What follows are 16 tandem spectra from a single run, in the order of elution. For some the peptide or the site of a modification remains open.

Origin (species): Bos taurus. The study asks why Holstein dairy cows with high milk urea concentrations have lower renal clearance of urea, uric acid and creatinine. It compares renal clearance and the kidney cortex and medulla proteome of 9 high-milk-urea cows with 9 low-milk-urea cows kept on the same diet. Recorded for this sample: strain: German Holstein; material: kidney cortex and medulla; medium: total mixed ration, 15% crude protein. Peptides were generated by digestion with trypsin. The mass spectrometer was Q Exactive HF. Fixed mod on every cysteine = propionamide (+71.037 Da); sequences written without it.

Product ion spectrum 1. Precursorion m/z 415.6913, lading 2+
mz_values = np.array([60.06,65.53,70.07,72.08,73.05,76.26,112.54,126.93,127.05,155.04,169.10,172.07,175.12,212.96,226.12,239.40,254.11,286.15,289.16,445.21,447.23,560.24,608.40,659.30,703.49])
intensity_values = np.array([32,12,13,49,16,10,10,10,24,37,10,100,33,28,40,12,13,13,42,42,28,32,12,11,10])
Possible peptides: unidentified

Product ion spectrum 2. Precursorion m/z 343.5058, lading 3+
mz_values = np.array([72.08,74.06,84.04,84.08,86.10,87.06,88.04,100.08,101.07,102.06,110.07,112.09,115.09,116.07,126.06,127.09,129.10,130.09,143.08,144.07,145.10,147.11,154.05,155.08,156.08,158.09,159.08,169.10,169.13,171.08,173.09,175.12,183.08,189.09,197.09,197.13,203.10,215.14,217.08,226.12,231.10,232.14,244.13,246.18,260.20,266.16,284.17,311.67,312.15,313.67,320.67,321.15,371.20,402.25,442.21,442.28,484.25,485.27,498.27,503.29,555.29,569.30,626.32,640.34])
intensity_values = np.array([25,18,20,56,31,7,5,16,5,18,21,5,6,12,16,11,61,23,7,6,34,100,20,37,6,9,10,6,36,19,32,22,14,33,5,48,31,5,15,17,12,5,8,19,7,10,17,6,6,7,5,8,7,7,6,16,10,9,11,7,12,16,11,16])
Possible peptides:
1. SEATAAAE(me)HK (confidence 0.80)
Explained peaks:
147.11  y(1)+
74.06  y(1)++
284.17  y(2)+
498.27  y(4)+
569.30  y(5)+
640.34  y(6)+
320.67  y(6)++
371.20  y(7)++
217.08  b(2)+
129.10  y(1)-H2O+
130.09  y(1)-NH3+
266.16  y(2)-H2O+
311.67  y(6)-H2O++
189.09  a(2)+
226.12  int ATA-H2O
244.13  int ATA
84.04  immonium E-H2O
84.08  immonium K-NH3
102.06  immonium E
110.07  immonium H

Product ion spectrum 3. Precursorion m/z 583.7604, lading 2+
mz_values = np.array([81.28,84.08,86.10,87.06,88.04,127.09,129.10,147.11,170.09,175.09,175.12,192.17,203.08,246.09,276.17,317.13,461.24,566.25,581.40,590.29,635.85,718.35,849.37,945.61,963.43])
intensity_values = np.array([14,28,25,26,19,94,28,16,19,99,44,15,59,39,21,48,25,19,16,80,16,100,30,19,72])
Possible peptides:
1. AMNMQENATR at M+1 (confidence 0.99)
Elemental formula: C44H76N16O17S2; Share of listed intensity explained: 63%; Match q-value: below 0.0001; Source protein: ATP-binding cassette sub-family B member 6 (ABCB6, A5D7P7); Taxon: Bos taurus
Explained peaks:
175.12  y(1)+
276.17  y(2)+
461.24  y(4)+
590.29  y(5)+
718.35  y(6)+
963.43  y(8)+
203.08  b(2)+
317.13  b(3)+
175.09  a(2)+
246.09  int MN
87.06  immonium N

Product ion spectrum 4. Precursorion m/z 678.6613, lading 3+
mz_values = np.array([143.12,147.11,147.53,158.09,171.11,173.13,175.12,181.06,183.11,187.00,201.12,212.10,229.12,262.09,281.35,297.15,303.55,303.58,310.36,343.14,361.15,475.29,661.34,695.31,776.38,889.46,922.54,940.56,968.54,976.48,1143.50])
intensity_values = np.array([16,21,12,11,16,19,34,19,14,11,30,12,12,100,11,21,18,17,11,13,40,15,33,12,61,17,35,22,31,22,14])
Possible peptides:
1. LDGSCHVTTASLDGETNLK at M+2 (confidence 0.90)
Elemental formula: C83H138N24O33S; Share of listed intensity explained: 31%; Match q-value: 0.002; Source protein: Phospholipid-transporting ATPase (ATP11B, A0A3Q1LM90); Taxon: Bos taurus
Explained peaks:
147.11  y(1)+
475.29  y(4)+
661.34  y(6)+
776.38  y(7)+
889.46  y(8)+
976.48  y(9)+
229.12  b(2)+
1143.50  b(11)+
201.12  a(2)+

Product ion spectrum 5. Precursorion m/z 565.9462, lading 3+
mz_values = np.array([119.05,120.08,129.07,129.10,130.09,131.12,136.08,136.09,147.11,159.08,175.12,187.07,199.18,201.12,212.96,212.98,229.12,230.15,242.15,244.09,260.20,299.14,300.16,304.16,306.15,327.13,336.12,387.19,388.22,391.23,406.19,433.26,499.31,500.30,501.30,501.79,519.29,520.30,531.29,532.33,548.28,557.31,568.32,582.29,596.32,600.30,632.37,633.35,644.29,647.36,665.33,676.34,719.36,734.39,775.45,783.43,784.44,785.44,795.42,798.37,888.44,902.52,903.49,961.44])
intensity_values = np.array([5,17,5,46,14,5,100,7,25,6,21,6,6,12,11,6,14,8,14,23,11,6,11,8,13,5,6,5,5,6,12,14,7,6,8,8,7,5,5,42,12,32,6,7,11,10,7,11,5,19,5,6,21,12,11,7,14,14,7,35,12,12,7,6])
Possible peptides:
1. RIYYSDYTNQMIK at M+1 (confidence 0.99)
Elemental formula: C76H115N19O23S; Share of listed intensity explained: 38%; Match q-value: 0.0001; Source protein: Low-density lipoprotein receptor-related protein 2 (LRP2, F1N6H1); Taxon: Bos taurus
Explained peaks:
147.11  y(1)+
260.20  y(2)+
391.23  y(3)+
519.29  y(4)+
633.35  y(5)+
734.39  y(6)+
433.26  b(3)+
596.32  b(4)+
798.37  b(6)+
961.44  b(7)+
129.10  y(1)-H2O+
130.09  y(1)-NH3+
665.33  b(5)-H2O+
644.29  b(10)-NH3++
568.32  a(4)+
136.08  immonium Y

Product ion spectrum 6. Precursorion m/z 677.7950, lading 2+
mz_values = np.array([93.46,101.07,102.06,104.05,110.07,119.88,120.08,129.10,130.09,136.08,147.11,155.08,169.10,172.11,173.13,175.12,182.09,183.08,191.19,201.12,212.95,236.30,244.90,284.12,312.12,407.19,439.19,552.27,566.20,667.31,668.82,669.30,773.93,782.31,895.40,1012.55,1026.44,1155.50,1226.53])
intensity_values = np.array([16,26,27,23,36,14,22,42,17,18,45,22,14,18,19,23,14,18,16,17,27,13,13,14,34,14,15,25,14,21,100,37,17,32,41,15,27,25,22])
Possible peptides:
1. QAEMLDDLM(diox)EK (confidence 0.85)
Elemental formula: C54H91N13O23S2; Mass error: -2.8 ppm; Share of listed intensity explained: 49%; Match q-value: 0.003; Source protein: Adenylate kinase 2, mitochondrial (AK2, P08166); Taxon: Bos taurus
Explained peaks:
147.11  y(1)+
439.19  y(3)+
552.27  y(4)+
667.31  y(5)+
782.31  y(6)+
895.40  y(7)+
1026.44  y(8)+
1155.50  y(9)+
1226.53  y(10)+
129.10  y(1)-H2O+
130.09  y(1)-NH3+
182.09  b(2)-H2O+
183.08  b(2)-NH3+
312.12  b(3)-NH3+
101.07  a(1)+
172.11  a(2)+
102.06  immonium E
104.05  immonium M

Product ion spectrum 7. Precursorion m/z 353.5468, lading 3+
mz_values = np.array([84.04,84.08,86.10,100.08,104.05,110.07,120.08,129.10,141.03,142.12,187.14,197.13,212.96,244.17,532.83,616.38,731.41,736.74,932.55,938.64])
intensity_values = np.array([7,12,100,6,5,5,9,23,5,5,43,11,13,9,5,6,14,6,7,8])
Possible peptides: not identified

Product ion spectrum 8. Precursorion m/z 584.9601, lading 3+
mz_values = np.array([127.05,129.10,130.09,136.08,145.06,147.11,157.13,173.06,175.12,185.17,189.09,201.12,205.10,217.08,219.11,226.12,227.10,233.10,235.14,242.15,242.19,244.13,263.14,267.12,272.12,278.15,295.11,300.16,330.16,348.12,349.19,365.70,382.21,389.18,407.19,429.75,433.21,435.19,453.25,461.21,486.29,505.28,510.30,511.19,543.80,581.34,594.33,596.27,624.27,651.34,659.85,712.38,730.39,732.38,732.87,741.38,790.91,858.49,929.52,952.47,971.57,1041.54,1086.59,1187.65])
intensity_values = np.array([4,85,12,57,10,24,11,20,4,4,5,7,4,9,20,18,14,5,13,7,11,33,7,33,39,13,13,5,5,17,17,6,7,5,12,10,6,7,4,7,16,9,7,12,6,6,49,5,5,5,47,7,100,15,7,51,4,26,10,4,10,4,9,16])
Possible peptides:
1. N(deam)GVYMTDIKPQGVAMK (confidence 0.95)
Elemental formula: C76H125N19O24S2; Mass error: -0.1 ppm; Share of listed intensity explained: 85%; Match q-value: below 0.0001; Source protein: Na(+)/H(+) exchange regulatory cofactor NHE-RF3 (PDZK1, Q3T0X8); Taxon: Bos taurus
Explained peaks:
147.11  y(1)+
278.15  y(2)+
349.19  y(3)+
505.28  y(5)+
730.39  y(7)+
365.70  y(7)++
858.49  y(8)+
429.75  y(8)++
971.57  y(9)+
486.29  y(9)++
1086.59  y(10)+
543.80  y(10)++
1187.65  y(11)+
594.33  y(11)++
659.85  y(12)++
741.38  y(13)++
790.91  y(14)++
173.06  b(2)+
272.12  b(3)+
435.19  b(4)+
129.10  y(1)-H2O+
130.09  y(1)-NH3+
651.34  y(12)-NH3++
732.87  y(13)-NH3++
145.06  a(2)+
244.13  a(3)+
407.19  a(4)+
189.09  int TD-CO
205.10  int MT-CO
217.08  int TD
226.12  int PQ
233.10  int MT
235.14  int VY-CO
242.19  int IK
263.14  int VY
267.12  int YM-CO
295.11  int YM
330.16  int TDI
348.12  int MTD
382.21  int PQGV
453.25  int PQGVA
461.21  int MTDI
511.19  int YMTD
136.08  immonium Y

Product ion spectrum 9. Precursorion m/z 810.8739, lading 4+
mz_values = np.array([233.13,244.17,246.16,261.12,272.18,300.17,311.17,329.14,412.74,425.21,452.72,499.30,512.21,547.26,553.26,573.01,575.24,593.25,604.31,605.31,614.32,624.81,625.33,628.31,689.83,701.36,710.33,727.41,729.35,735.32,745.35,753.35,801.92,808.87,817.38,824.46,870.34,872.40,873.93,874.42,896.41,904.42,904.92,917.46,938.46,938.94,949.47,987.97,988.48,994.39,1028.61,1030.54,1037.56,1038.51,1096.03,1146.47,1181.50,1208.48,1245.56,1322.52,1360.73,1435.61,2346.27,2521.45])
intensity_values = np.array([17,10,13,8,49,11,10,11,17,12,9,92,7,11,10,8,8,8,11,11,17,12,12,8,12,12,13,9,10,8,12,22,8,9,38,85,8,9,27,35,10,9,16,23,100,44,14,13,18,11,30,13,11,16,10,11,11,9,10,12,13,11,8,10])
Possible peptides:
1. QAELEYEWDTVELQQEEQARPEYEAR at M+1 (confidence 0.90)
Elemental formula: C140H207N37O52; Share of listed intensity explained: 23%; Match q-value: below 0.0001; Source protein: Anoctamin (ANO6, A0AAA9TAV4); Taxon: Bos taurus
Explained peaks:
246.16  y(2)+
624.81  y(10)++
753.35  y(12)++
817.38  y(13)++
873.93  y(14)++
987.97  y(16)++
1038.51  y(17)++
1096.03  y(18)++
329.14  b(3)+
261.12  y(4)-NH3++
808.87  y(13)-NH3++
425.21  b(4)-NH3+
553.26  b(5)-H2O+
1146.47  b(9)-H2O+
874.42  y(14)++ 13C
988.48  y(16)++ 13C

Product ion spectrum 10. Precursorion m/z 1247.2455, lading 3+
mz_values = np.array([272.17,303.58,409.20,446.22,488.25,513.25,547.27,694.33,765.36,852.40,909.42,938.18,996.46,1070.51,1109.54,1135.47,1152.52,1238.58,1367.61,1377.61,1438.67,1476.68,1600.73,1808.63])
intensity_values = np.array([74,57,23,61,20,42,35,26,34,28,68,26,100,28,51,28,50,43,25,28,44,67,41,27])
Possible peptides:
1. CPGALPEGQNNPQVCPYNLYAEQ(deam)LSGSAFTCPR at M+1 (confidence 0.50)
2. CPGALPEGQNNPQVCPYNLYAEQLSGSAFTCPR at M+2 (confidence 0.35)
Either deamidation, or the instrument picked a heavier isotope.
Source protein: Homogentisate 1,2-dioxygenase (HGD, A0A3Q1N7G4); Taxon: Bos taurus
Explained peaks (best match):
272.17  y(2)+
446.22  y(3)+
547.27  y(4)+
694.33  y(5)+
765.36  y(6)+
852.40  y(7)+
909.42  y(8)+
996.46  y(9)+
1109.54  y(10)+
1238.58  y(11)+
1367.61  y(12)+
1438.67  y(13)+
513.25  b(5)+
1152.52  b(11)+
1377.61  b(13)+
1476.68  b(14)+
1135.47  b(11)-NH3+
488.25  int PYNL

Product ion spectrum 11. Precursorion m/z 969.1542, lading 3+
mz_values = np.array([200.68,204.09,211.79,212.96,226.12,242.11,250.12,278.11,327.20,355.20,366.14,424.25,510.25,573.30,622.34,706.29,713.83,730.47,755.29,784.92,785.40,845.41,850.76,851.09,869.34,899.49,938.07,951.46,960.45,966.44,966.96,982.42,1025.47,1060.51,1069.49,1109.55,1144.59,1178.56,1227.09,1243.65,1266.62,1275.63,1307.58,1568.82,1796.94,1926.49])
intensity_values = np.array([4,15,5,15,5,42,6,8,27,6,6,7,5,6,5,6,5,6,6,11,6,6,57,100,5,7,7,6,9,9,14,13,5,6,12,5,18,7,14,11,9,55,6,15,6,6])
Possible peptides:
1. SGPLPPGSWDDNLPEVVGGEGDKEALLR at M+1 (confidence 0.90)
Elemental formula: C127H198N34O44; Share of listed intensity explained: 36%; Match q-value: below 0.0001; Source protein: Acetyl-coenzyme A transporter 1 (SLC33A1, Q0VCP0); Taxon: Bos taurus
Explained peaks:
1144.59  y(11)+
1243.65  y(12)+
622.34  y(12)++
1568.82  y(15)+
784.92  y(15)++
1178.56  y(22)++
1227.09  y(23)++
1275.63  y(24)++
242.11  b(3)+
355.20  b(4)+
1266.62  y(24)-H2O++
327.20  a(4)+

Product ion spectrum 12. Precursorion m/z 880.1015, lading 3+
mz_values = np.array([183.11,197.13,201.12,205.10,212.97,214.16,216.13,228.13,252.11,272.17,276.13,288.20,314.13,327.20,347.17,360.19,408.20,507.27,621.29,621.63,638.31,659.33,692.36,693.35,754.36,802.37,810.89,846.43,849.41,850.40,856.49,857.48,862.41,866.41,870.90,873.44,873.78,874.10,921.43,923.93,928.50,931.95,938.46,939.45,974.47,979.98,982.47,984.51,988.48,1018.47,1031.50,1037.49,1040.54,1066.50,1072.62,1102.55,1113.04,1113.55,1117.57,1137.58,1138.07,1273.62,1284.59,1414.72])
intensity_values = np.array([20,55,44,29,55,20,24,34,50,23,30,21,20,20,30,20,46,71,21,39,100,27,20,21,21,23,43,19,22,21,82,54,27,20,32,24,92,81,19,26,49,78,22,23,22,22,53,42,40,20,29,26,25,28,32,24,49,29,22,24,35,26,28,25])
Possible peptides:
1. NHGVVMPDANKENTLNQLVGAAFGAA (confidence 0.90)
Elemental formula: C113H180N34O37S; Mass error: -5.4 ppm; Share of listed intensity explained: 34%; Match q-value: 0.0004; Source protein: Methylmalonate-semialdehyde/malonate-semialdehyde dehydrogenase [acylating], mitochondrial (ALDH6A1, Q07536); Taxon: Bos taurus
Explained peaks:
252.11  b(2)+
408.20  b(4)+
507.27  b(5)+
638.31  b(6)+
850.40  b(8)+
921.43  b(9)+
754.36  b(14)++
810.89  b(15)++
931.95  b(17)++
988.48  b(18)++
1137.58  b(22)++
347.17  y(4)-H2O+
621.29  b(6)-NH3+
802.37  b(15)-NH3++
979.98  b(18)-NH3++
874.10  p-H2O+++
228.13  int VGA
276.13  int AFG

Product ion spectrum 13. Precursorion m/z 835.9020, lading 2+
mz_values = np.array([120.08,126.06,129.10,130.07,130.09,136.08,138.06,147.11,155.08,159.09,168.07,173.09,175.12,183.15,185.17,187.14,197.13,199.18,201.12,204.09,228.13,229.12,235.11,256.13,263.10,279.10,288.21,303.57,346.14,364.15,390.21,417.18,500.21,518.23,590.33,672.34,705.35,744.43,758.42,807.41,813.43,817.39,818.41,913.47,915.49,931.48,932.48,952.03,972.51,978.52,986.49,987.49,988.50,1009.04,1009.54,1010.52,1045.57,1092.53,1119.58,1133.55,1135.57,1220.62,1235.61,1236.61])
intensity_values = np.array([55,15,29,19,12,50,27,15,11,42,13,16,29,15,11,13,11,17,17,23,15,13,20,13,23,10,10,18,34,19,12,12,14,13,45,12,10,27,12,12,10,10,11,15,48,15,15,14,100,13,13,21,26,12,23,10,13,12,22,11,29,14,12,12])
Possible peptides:
1. DFTATFGP(ox)LDSLNTR (confidence 0.50)
Explained peaks:
175.12  y(1)+
390.21  y(3)+
590.33  y(5)+
705.35  y(6)+
931.48  y(8)+
988.50  y(9)+
1135.57  y(10)+
1236.61  y(11)+
263.10  b(2)+
364.15  b(3)+
913.47  y(8)-H2O+
346.14  b(3)-H2O+
417.18  b(4)-H2O+
518.23  b(5)-H2O+
235.11  a(2)+
120.08  immonium F
932.48  y(8)+ 13C

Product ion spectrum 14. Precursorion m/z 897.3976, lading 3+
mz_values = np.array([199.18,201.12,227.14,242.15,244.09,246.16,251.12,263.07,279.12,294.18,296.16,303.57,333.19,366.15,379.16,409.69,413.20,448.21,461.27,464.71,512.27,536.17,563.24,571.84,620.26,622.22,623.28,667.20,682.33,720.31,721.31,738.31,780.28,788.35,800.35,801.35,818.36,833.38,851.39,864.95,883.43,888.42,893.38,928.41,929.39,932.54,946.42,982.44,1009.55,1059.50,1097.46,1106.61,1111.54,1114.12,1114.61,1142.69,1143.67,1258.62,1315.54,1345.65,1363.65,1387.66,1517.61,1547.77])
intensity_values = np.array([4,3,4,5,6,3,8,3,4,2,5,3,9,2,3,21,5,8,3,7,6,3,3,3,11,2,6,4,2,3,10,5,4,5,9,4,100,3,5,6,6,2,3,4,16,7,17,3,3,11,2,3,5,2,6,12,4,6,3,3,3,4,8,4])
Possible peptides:
1. MFSSGIDLMDM(ox)ASDLLQPTGDDSAR at M+1 (confidence 0.98)
Elemental formula: C110H177N29O43S3; Share of listed intensity explained: 68%; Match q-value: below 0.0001; Source protein: Delta(3,5)-Delta(2,4)-dienoyl-CoA isomerase, mitochondrial (ECH1, A0A3Q1LZE5); Taxon: Bos taurus
Explained peaks:
246.16  y(2)+
333.19  y(3)+
448.21  y(4)+
563.24  y(5)+
620.26  y(6)+
721.31  y(7)+
818.36  y(8)+
409.69  y(8)++
946.42  y(9)+
1059.50  y(10)+
279.12  b(2)+
366.15  b(3)+
623.28  b(6)+
738.31  b(7)+
851.39  b(8)+
982.44  b(9)+
1097.46  b(10)+
1315.54  b(12)+
1517.61  b(14)+
800.35  y(8)-H2O+
801.35  y(8)-NH3+
928.41  y(9)-H2O+
929.39  y(9)-NH3+
464.71  y(9)-H2O++
788.35  y(15)-NH3++
720.31  b(7)-H2O+
833.38  b(8)-H2O+
251.12  a(2)+
242.15  int LQ
263.07  int DM(ox)
379.16  int FSSG

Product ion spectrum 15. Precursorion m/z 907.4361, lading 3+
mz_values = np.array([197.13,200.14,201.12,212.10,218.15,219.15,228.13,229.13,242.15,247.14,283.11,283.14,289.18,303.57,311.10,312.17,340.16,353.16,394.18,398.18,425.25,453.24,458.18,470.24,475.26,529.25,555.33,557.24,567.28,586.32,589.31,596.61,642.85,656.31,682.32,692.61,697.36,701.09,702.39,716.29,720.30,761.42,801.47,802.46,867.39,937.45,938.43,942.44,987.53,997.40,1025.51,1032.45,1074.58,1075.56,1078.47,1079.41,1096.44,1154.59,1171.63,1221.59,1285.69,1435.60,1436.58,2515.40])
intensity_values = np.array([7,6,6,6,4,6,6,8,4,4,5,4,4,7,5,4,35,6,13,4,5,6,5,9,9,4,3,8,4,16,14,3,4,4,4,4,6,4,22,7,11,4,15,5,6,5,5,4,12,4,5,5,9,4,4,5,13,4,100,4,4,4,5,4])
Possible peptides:
1. VFM(ox)YYFDNPGGQIPSWVINWAAK at M+1 (confidence 0.85)
2. VFM(ox)YYFDNPGGQ(deam)IPSWVINWAAK (confidence 0.10)
Either deamidation, or the instrument picked a heavier isotope.
Elemental formula: C131H179N29O33S; Share of listed intensity explained: 73%; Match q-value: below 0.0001; Source protein: Phosphatidylcholine transfer protein (PCTP, P02720); Taxon: Bos taurus
Explained peaks (best match):
218.15  y(2)+
289.18  y(3)+
475.26  y(4)+
589.31  y(5)+
702.39  y(6)+
801.47  y(7)+
987.53  y(8)+
1074.58  y(9)+
1171.63  y(10)+
586.32  y(10)++
642.85  y(11)++
247.14  b(2)+
394.18  b(3)+
557.24  b(4)+
720.30  b(5)+
867.39  b(6)+
1096.44  b(8)+
1435.60  b(12)+
200.14  y(2)-H2O+
201.12  y(2)-NH3+
1154.59  y(10)-NH3+
656.31  b(5)-CH4SO+
1079.41  b(8)-NH3+
219.15  a(2)+
529.25  a(4)+
212.10  int NP
228.13  int IN
242.15  int QI
283.11  int M(ox)Y-CO
311.10  int M(ox)Y
340.16  int PGGQ
453.24  int PGGQI
470.24  int PSWV
697.36  int PSWVIN

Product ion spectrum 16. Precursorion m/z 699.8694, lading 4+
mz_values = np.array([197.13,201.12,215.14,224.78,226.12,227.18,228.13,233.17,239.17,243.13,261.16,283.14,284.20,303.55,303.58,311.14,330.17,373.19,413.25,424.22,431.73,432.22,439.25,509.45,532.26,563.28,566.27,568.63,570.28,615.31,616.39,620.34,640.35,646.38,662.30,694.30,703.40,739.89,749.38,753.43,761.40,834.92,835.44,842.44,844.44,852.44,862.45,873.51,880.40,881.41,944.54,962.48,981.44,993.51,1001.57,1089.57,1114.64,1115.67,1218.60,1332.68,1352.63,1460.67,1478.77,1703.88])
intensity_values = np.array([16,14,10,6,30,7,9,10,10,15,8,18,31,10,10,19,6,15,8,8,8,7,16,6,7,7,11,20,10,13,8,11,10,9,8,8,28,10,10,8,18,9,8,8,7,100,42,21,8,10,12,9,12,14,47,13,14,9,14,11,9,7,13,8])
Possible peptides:
1. YFLPVIEMVPQFLENLTDEELKK at M+1 (confidence 0.99)
Elemental formula: C131H203N27O38S; Share of listed intensity explained: 38%; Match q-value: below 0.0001
Explained peaks:
646.38  y(5)+
761.40  y(6)+
431.73  y(7)++
1089.57  y(9)+
1218.60  y(10)+
1478.77  y(12)+
739.89  y(12)++
1703.88  y(14)+
852.44  y(14)++
568.63  y(14)+++
311.14  b(2)+
424.22  b(3)+
620.34  b(5)+
993.51  b(8)+
844.44  y(7)-H2O+
283.14  a(2)+
330.17  int LTD
373.19  int PQF
439.25  int PVIE
615.31  int PQFLE